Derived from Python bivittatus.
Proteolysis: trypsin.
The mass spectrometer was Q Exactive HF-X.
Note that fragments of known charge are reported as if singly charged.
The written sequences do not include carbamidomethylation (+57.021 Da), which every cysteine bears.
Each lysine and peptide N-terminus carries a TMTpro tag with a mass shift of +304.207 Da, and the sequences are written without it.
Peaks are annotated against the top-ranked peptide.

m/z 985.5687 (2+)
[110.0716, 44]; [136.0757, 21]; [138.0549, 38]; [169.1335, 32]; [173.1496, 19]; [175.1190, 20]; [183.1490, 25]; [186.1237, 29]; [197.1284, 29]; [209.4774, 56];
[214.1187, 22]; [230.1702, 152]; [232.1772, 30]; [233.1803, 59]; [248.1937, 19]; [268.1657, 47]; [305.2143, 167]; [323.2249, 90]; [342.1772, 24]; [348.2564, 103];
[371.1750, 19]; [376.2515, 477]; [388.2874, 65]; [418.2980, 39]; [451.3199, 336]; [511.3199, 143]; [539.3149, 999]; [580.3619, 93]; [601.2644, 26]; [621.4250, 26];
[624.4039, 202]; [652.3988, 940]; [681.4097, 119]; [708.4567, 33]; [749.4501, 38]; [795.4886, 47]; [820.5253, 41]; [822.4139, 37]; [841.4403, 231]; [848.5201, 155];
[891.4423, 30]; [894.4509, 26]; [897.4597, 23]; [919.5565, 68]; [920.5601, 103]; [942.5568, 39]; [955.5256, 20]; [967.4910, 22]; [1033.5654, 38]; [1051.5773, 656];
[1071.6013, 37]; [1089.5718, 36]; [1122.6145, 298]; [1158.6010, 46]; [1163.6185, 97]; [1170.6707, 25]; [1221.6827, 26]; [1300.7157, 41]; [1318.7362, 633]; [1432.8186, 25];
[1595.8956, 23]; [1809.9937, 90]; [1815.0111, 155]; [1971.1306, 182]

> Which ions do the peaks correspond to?
451.3199 (y1), 580.3619 (y2), 681.4097 (y3), 841.4403 (y4), 1051.5773 (y6), 1122.6145 (y7), 1221.6827 (y8), 1318.7362 (y9), 376.2515 (b1), 539.3149 (b2), 652.3988 (b3), 749.4501 (b4), 848.5201 (b5), 919.5565 (b6), 1033.5654 (y6-18), 1300.7157 (y9-18), 348.2564 (a1), 511.3199 (a2), 624.4039 (a3), 820.5253 (a5), 169.1335 (internal PV-28), 197.1284 (internal PV), 268.1657 (internal PVA), 371.1750 (internal PIC), 601.2644 (internal PICTE), 136.0757 (immonium Y), 305.2143 (intact tag)

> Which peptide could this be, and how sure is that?
AYIPVAPICTEK
Estimated confidence: firm, 99%

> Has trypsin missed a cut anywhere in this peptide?
The peptide contains none.